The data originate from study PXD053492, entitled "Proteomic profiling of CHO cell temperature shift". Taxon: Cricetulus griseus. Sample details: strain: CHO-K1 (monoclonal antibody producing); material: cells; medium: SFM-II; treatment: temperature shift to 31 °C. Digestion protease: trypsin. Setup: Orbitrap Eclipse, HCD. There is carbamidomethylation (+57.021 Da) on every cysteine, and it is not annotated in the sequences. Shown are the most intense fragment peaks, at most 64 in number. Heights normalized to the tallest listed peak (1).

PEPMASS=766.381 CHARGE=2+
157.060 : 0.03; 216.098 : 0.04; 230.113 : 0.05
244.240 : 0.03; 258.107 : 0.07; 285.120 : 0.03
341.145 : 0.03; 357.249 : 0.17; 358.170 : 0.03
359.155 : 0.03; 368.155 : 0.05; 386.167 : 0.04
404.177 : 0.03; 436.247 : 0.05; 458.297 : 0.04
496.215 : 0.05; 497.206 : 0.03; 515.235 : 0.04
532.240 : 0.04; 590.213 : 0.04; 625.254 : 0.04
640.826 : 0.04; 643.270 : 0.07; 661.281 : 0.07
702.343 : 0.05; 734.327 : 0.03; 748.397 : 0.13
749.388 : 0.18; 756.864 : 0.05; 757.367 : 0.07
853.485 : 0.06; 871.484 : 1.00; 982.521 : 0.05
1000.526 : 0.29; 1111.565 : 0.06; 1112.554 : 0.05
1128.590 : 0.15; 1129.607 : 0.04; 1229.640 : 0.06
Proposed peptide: AGSSTQEPSTQTPLK
Conf.: 99%
Formula: C63H106N18O26; Intensity explained: 72%; Measured neutral mass: 1530.747 Da
Peak identities: y8 (871.484), y9 (1000.526), y3 (357.249), y10 (1128.590), b7 (661.281), b7-H2O (643.270), int(QE) (258.107), y11 (1229.640), y8-H2O (853.485), y10-NH3 (1111.565), int(TQ) (230.113), y8^2+ (436.247), y9-H2O (982.521), b3 (216.098), b5-H2O (386.167), y4 (458.297), b6 (532.240), b4-H2O (285.120), b5 (404.177), int(TQE-H2O) (341.145), int(TQE) (359.155)